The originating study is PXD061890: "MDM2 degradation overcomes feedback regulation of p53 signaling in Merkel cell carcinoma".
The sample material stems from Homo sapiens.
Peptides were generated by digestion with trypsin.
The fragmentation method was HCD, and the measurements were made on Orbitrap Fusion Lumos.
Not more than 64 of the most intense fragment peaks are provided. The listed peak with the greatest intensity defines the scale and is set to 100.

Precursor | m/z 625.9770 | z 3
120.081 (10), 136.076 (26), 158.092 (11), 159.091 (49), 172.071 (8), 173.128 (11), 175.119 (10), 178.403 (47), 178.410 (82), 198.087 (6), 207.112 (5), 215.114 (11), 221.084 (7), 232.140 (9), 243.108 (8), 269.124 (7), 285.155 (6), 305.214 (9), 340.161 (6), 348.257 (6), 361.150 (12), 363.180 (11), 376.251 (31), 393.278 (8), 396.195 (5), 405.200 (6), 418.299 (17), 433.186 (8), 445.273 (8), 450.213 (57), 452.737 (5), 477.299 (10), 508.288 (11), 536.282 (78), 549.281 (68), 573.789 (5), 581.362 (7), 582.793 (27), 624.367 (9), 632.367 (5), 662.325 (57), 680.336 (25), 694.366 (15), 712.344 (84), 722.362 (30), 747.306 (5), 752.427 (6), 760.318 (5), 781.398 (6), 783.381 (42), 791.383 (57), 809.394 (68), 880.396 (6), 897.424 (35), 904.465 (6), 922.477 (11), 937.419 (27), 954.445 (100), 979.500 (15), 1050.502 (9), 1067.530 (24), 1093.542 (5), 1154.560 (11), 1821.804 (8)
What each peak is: 175.119 y1+, 232.140 y2+, 363.180 y3+, 450.213 y4+, 549.281 y5+, 712.344 y6+, 783.381 y7+, 897.424 y8+, 954.445 y9+, 1067.530 y10+, 1154.560 y11+, 376.251 b1+, 536.282 b2+, 722.362 b3+, 809.394 b4+, 922.477 b5+, 979.500 b6+, 1093.542 b7+, 158.092 y1-NH3+, 215.114 y2-NH3+, 433.186 y4-NH3+, 880.396 y8-NH3+, 937.419 y9-NH3+, 1050.502 y10-NH3+, 791.383 b4-H2O+, 904.465 b5-H2O+, 348.257 a1+, 508.288 a2+, 694.366 a3+, 781.398 a4+, 172.071 internal GN, 243.108 internal GNA, 285.155 internal LGN, 136.076 Imm-Y, 159.091 Imm-W, 305.214 cleaved tag
Call: [TMTpro]-AC[Carbamidomethyl]WSLGNAYVSMGR [0.99]
PTMs: a TMTpro tag on the N-terminus and carbamidomethylation on C2; Precursor error: -0.0 ppm; Intensity explained: 70%; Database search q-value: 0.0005; Protein match: G-protein-signaling modulator 1 (GPSM1, Q86YR5); Protein positions: 331-344; Organism: Homo sapiens; Observed mass: 1874.909 Da